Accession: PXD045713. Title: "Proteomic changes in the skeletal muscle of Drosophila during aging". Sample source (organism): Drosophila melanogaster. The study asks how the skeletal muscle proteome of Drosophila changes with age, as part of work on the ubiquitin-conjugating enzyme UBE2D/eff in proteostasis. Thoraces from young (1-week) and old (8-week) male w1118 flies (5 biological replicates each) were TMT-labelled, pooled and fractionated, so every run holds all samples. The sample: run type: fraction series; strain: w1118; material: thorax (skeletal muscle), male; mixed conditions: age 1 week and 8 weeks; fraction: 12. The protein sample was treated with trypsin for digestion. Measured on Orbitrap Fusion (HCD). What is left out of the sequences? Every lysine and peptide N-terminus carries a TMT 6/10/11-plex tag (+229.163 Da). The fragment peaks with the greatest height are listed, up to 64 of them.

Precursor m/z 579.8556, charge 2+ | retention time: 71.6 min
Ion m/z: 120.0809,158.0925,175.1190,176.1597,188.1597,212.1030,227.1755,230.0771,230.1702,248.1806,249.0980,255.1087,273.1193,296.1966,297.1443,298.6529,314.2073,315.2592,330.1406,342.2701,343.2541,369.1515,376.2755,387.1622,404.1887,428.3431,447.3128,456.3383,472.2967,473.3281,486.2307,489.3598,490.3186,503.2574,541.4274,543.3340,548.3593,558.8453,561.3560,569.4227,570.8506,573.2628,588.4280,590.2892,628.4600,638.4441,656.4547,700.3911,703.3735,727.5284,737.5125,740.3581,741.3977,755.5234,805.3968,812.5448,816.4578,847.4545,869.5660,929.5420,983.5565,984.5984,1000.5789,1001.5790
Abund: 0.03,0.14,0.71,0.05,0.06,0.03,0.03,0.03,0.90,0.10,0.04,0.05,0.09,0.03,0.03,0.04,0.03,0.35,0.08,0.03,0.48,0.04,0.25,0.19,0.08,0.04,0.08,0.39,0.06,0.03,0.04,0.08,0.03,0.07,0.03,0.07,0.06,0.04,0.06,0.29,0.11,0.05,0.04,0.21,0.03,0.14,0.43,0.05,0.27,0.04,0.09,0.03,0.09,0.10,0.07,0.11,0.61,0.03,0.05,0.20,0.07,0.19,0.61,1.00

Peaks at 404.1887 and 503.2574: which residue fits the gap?
The separation is 99.0687, consistent with valine (V) at residue mass 99.0684.

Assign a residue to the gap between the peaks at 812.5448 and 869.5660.
For a gap of 57.0212, the match is glycine (G), with residue mass 57.0215.

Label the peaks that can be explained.
175.1190 (y1 +R); 404.1887 (y4 +GGD); 503.2574 (y5 +V); 590.2892 (y6 +S); 703.3735 (y7 +L); 816.4578 (y8 +L); 343.2541 (b1 +I); 456.3383 (b2 +L); 569.4227 (b3 +L); 656.4547 (b4 +S); 755.5234 (b5 +V); 812.5448 (b6 +G); 869.5660 (b7 +G); 984.5984 (b8 +D); 158.0925 (y1-17); 273.1193 (y2-17); 330.1406 (y3-17); 387.1622 (y4-17); 486.2307 (y5-17); 573.2628 (y6-17); 638.4441 (b4-18); 737.5125 (b5-18); 315.2592 (a1); 428.3431 (a2); 541.4274 (a3); 628.4600 (a4); 727.5284 (a5); 570.8506 (p-18^2); 227.1755 (int(LL)); 230.0771 (int(GGD)); 296.1966 (int(LLS-18)); 314.2073 (int(LLS)); 230.1702 (tag ion)

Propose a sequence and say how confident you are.
ILLSVGGDR
Probability correct: 99%

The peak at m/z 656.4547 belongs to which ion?
That peak, m/z 656.4547, is b4: the first 4 residues (ILLS), charge 1+.